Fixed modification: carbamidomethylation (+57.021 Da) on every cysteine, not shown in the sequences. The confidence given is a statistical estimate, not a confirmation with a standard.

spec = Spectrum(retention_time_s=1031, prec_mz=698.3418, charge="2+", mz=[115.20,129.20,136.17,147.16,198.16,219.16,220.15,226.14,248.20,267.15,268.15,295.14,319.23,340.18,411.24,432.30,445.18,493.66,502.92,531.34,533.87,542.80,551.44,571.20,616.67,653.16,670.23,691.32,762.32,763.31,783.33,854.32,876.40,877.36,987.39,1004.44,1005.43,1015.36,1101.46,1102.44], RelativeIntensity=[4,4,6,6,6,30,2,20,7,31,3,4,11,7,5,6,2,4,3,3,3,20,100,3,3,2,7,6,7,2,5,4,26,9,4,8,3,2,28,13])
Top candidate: YMPQNACVIATK
Chance of being right: 99%
Chemical formula: C60H98N16O18S2; Monoisotopic mass: 1394.6686 Da; Order not shown by the fragments: Y1-M2
Matched peaks:
y1: 147.16
y2: 248.20
y3: 319.23
y4: 432.30
y5: 531.34
y6: 691.32
y7: 762.32
y8: 876.40
y9: 1004.44
y10: 1101.46
y10 2+: 551.44
b2: 295.14
y1-H2O: 129.20
y9-NH3: 987.39
a2: 267.15
y7 13C: 763.31
y8 13C: 877.36
y9 13C: 1005.43
y10 13C: 1102.44

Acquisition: The study's record names Drosophila melanogaster and Homo sapiens. Nuclear extracts, anti-FLAG agarose immunoprecipitation, S-Trap digestion with trypsin; nanoLC-MS/MS on C18 PepMap column, Orbitrap Fusion, positive mode top-speed DDA with ion-trap CID MS/MS, label free. The proteins underwent trypsin digestion. The experiment used Orbitrap Fusion as its mass spectrometer. Fragment masses are of low resolution, good to about 0.5 m/z.